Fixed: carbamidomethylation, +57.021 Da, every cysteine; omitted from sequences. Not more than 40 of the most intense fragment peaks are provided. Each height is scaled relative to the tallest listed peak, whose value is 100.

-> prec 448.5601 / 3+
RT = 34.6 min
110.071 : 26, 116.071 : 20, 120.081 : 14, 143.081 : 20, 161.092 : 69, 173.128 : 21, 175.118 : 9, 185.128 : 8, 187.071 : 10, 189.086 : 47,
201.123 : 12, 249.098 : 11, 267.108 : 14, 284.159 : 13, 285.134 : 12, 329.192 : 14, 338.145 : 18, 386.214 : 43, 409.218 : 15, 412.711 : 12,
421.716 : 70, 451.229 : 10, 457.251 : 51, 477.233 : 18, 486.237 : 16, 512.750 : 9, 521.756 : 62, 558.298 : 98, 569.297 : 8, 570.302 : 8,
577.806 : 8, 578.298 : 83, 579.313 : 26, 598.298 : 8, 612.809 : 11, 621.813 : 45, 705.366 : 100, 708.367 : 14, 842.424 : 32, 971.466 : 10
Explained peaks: 175.118 = y1+, 329.192 = y3+, 386.214 = y4+, 457.251 = y5+, 558.298 = y6+, 705.366 = y7+, 842.424 = y8+, 421.716 = y8++, 971.466 = y9+, 486.237 = y9++, 521.756 = y10++, 578.298 = y11++, 621.813 = y12++, 189.086 = b2+, 412.711 = y8-H2O++, 477.233 = y9-H2O++, 512.750 = y10-H2O++, 569.297 = y11-H2O++, 612.809 = y12-H2O++, 284.159 = b3-H2O+, 161.092 = a2+, 173.128 = int. SL-CO, 185.128 = int. LA, 201.123 = int. SL, 267.108 = int. Q[Deamidated]H, 285.134 = int. HF, 338.145 = int. AQ[Deamidated]H, 451.229 = int. LAQ[Deamidated]H, 110.071 = H immonium, 120.081 = F immonium
Rank 1: TSLAQ[Deamidated]HFTAGPGR
Confidence: confident, 99%
PTMs: deamidation on Q5; Chemical formula: C58H90N18O19; Mass error: -3.3 ppm; Share of listed intensity explained: 87%; Bonds covered: 11 of 12; Protein: tRNA (uracil-5-)-methyltransferase homolog A (TRMT2A, Q8IZ69); Location: 347-359; Species: Homo sapiens; Neutral mass: 1342.658 Da; Order not shown by the fragments: P11-G12

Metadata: The sample analysed here came from Homo sapiens. Digest: trypsin. These are HCD spectra.